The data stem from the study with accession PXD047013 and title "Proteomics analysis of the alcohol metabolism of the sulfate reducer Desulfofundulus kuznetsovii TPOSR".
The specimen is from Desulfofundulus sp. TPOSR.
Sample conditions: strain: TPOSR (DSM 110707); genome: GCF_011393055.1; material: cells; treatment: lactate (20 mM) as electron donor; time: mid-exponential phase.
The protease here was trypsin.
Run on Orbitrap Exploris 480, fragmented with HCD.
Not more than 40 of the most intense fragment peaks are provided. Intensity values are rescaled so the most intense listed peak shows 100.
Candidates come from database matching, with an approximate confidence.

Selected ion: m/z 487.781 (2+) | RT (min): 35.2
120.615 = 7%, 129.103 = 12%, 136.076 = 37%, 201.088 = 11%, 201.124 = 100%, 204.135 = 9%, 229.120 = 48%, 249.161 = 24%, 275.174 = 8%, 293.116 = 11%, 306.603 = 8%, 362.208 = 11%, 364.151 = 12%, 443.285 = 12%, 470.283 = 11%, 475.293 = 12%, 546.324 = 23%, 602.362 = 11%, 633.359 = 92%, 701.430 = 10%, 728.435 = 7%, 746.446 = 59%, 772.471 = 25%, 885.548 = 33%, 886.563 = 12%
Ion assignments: y2 (204.135), y3 (275.174), y4 (362.208), y5 (475.293), y6 (546.324), y7 (633.359), y8 (746.446), b2 (229.120), y1-18 (129.103), y8-18 (728.435), a2 (201.124)
Candidate: DLLSALSAGK
Reliability: 0.99
Elemental formula: C42H75N11O15
Share of listed intensity explained: 63%
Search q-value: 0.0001
Protein match: Vancomycin resistance protein YoaR, contains peptidoglycan-binding and VanW domains (SAMN02745219_02277, A0A1M6ICK5)
Residues the ladder does not order: D1-L2, G9-K10